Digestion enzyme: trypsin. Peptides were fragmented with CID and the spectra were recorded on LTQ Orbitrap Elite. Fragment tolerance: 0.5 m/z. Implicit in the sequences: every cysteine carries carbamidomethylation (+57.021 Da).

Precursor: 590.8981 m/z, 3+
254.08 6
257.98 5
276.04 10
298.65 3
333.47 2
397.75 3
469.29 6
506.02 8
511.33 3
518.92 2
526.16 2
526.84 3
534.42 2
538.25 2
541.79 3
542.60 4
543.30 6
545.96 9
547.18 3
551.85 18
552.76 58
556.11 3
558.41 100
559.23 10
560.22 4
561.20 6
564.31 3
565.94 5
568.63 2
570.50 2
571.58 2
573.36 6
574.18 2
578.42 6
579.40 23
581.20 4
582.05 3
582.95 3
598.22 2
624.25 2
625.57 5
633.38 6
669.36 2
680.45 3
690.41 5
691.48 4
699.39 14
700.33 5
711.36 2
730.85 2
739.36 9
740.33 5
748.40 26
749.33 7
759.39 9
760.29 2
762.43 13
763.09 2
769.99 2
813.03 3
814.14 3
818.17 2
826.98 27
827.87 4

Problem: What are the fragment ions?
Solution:
254.08 → b2
276.04 → y2
397.75 → b7-H3PO4(2+)
526.84 → b9-H3PO4(2+)
558.41 → p-H3PO4(3+)
699.39 → b12-H3PO4(2+)
739.36 → b12-H2O(2+)
748.40 → b12(2+)
759.39 → y12(2+)

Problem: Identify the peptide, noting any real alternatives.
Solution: {"RPARDS(ph)EEEDDDEK": "99%"}